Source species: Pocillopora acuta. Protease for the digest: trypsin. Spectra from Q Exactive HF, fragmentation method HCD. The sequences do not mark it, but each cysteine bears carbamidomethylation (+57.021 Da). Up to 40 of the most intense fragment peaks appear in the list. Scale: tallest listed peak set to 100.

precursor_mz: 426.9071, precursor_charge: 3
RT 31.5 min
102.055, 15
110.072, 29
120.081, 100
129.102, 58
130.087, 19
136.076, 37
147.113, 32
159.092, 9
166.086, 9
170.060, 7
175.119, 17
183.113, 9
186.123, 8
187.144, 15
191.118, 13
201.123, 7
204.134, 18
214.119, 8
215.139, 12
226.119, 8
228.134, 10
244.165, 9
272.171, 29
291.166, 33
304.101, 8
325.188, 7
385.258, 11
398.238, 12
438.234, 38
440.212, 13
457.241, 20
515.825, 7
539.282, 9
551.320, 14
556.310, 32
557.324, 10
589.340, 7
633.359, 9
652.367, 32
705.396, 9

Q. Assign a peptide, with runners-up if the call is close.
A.
  DKVNVATLFSGK - 99%

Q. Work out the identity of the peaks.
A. y1 at 147.11, y2 at 204.13, y3 at 291.17, y4 at 438.23, y5 at 551.32, y6 at 652.37, b4 at 457.24, b5 at 556.31, y1-H2O at 129.10, y1-NH3 at 130.09, y2-H2O at 186.12, y7-H2O at 705.40, b2-H2O at 226.12, b3-H2O at 325.19, b4-NH3 at 440.21, b5-NH3 at 539.28, internal TL-CO at 187.14, internal VN at 214.12, internal TL at 215.14, immonium F at 120.08